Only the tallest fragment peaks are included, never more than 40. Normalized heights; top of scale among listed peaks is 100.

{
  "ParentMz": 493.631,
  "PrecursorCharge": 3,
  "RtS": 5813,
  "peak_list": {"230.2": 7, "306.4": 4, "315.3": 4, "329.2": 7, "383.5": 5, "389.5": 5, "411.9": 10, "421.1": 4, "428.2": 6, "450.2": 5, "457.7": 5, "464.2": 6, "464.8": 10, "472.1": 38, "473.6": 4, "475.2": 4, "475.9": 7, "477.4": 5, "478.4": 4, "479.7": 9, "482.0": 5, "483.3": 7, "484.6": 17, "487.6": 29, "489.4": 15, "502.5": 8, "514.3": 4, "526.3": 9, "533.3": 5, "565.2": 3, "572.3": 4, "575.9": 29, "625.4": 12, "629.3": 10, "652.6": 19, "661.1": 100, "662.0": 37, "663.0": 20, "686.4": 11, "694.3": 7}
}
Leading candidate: (tmt)-VVGSGGFGGK(tmt)R, probability 0.99
Modified residues: a TMT 6/10/11-plex tag on the N-terminus and a TMT 6/10/11-plex tag on K10; Formula: C60[13C]8H113N17[15N]2O17; Calculated monoisotopic mass: 1477.8771 Da; Matched intensity: 20%; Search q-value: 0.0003; Protein: Peroxisomal multifunctional enzyme type 2 (Hsd17b4, P97852); Protein positions: 462-472; Neutral mass: 1477.871 Da; Peptide ends: one end was not made by the enzyme
Ion assignments:
ion	m/z
b1	329.2
b2	428.2
precursor-H2O+++	487.6
y9++	526.3
y10++	575.9
b5	629.3
b6	686.4

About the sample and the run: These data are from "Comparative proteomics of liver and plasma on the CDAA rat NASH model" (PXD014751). The origin of the sample is Rattus norvegicus. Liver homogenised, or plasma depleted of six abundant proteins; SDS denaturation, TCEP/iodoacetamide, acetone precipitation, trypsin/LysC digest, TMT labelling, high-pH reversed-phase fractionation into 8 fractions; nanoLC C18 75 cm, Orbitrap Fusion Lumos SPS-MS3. The sample: strain: Han Wistar (RjHan:WI); time: 12 weeks on diet; diet: CDAA and CSAA animals mixed in one TMT plex. Digestion of the proteins employed trypsin. MS2 spectra: CID, acquired on Orbitrap Fusion Lumos. Low-resolution MS/MS; allow 0.5 m/z on fragment masses.